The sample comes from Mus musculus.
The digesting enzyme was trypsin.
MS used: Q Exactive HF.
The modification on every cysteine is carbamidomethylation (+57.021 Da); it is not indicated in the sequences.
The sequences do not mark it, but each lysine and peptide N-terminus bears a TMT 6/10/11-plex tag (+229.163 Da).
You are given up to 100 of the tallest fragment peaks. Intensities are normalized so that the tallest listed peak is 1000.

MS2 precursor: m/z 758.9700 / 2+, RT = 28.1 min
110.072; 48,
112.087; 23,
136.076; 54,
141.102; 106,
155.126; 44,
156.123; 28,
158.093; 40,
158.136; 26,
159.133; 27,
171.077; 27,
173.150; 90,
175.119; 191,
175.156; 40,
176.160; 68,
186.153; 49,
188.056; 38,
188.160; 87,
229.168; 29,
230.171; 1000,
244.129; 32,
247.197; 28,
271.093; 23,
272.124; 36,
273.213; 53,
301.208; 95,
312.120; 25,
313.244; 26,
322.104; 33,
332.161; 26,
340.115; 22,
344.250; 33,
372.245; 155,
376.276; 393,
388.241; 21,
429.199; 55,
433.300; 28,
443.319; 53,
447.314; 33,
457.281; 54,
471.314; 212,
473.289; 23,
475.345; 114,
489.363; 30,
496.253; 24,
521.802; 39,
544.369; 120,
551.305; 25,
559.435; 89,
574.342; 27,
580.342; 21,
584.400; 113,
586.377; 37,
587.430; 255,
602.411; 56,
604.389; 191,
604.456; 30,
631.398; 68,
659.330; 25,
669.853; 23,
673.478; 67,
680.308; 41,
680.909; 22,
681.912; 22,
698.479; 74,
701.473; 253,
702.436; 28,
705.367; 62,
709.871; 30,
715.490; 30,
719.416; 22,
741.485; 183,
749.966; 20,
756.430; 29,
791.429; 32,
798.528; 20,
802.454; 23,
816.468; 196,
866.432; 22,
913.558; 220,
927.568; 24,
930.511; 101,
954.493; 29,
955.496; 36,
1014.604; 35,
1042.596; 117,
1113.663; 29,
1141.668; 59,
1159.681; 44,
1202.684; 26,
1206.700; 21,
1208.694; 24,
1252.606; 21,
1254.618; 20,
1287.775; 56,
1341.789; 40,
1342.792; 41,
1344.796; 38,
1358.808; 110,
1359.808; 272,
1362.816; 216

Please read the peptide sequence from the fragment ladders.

The precursor ion at m/z 758.9700 carries charge 2+, so its neutral mass is 1515.925 Da.

In the y series, reading runs from the C-terminus and begins at water plus a proton (19.018):
y1 376.276: +357.258 = K(+229.16)
y2 475.345: +99.069 = V
y3 604.389: +129.044 = E
y4 719.416: +115.027 = D
y5 816.468: +97.052 = P
y6 930.511: +114.043 = N
Spacing between the final y ion and MH+: 586.42 = K(+229.16) with the terminal +229.16

Here is the b series, read from the N-terminus and starting from a proton (1.007):
b1 587.430: +586.423 = K(+229.16) with the terminal +229.16
b2 701.473: +114.043 = N
b3 798.528: +97.055 = P
b4 913.558: +115.030 = D
b5 1042.596: +129.038 = E
b6 1141.668: +99.072 = V
MH+ minus water minus the last b ion: 357.25 = K(+229.16)

Peptide matched to the spectrum: KNPDEVK, computed mass 1515.923 Da.

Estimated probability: 99%
Assigned peaks:
230.17  cleaved tag
376.28  y1+
457.28  b4++
475.35  y2+
521.80  b5++
559.44  a1+
586.38  y3-H2O+
587.43  b1+
604.39  y3+
673.48  a2+
701.47  b2+
719.42  y4+
749.97  p-H2O++
798.53  b3+
816.47  y5+
913.56  b4+
930.51  y6+
1014.60  a5+
1042.60  b5+
1113.66  a6+
1141.67  b6+